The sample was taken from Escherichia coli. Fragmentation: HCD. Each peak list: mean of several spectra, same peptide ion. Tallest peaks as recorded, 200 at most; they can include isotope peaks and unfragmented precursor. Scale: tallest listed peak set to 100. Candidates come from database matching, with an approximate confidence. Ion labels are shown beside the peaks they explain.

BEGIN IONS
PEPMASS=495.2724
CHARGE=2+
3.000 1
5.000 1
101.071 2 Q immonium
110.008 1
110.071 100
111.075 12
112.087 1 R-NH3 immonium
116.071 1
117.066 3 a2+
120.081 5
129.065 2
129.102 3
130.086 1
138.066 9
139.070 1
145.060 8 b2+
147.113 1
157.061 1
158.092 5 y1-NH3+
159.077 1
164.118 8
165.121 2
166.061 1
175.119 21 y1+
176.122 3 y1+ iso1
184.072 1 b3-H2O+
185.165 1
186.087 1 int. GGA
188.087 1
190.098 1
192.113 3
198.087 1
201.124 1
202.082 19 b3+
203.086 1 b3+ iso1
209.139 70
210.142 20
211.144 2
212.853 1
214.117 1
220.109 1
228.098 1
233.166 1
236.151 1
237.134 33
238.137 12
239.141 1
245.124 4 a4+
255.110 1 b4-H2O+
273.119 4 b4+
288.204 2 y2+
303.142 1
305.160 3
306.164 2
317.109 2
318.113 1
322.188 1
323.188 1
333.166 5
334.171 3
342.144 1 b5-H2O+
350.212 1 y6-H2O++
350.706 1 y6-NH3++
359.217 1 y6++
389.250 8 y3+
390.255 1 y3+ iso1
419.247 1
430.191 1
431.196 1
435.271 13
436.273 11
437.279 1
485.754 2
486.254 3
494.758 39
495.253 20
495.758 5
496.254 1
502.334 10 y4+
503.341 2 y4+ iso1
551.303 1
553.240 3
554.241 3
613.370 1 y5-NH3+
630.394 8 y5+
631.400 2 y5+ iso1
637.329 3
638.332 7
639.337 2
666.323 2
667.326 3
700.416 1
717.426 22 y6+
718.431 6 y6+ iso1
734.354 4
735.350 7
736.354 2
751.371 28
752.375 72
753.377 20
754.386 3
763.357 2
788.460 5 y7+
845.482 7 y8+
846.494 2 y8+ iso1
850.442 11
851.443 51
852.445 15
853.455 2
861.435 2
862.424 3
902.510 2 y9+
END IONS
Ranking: {"SGGASQLTIR": 0.99}
Chemical formula: C40H72N14O15
Calculated mass: 988.5302 Da
Matched intensity: 19%
Source protein: Putative oxidoreductase YgfK (ygfK, Q46811)
Species: Escherichia coli